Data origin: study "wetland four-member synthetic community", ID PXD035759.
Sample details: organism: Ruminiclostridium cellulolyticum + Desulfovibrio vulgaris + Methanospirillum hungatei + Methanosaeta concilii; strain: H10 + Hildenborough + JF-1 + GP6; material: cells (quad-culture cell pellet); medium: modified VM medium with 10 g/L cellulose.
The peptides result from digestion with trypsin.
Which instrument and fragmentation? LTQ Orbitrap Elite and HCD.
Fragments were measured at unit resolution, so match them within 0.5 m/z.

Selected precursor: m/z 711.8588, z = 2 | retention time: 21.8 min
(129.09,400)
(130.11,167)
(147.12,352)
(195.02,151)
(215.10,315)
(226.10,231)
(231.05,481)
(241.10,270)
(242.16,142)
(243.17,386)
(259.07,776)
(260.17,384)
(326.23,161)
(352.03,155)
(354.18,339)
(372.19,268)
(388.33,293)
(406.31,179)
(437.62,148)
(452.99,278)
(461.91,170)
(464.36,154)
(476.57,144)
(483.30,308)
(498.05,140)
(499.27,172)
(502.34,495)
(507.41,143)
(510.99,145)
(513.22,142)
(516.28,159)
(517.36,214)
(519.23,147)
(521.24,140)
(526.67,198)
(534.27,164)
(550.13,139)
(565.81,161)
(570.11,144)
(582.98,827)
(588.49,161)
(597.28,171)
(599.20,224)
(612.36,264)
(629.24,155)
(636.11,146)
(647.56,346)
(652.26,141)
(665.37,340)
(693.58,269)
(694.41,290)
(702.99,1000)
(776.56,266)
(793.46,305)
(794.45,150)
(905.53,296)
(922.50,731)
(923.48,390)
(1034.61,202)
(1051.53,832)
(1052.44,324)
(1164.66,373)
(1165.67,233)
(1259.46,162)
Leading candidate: EELEEQYNKLK, probability 99%
Theoretical neutral mass: 1421.7038 Da
Precursor error: -0.5 ppm
Explained intensity: 56%
Backbone bonds with an ion: 9 of 10
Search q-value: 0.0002
Precursor neutral mass: 1421.703 Da
Labelled peaks: y1 147.12; y3 388.33; y4 502.34; y5 665.37; y6 793.46; y7 922.50; y7 2+ 461.91; y8 1051.53; y9 1164.66; y9 2+ 582.98; y10 2+ 647.56; b2 259.07; b3 372.19; y1-H2O 129.09; b2-H2O 241.10; b3-H2O 354.18; b4-H2O 483.30; a2 231.05; precursor-H2O 2+ 702.99; y6 M+1 794.45; y7 M+1 923.48; y8 M+1 1052.44; y9 M+1 1165.67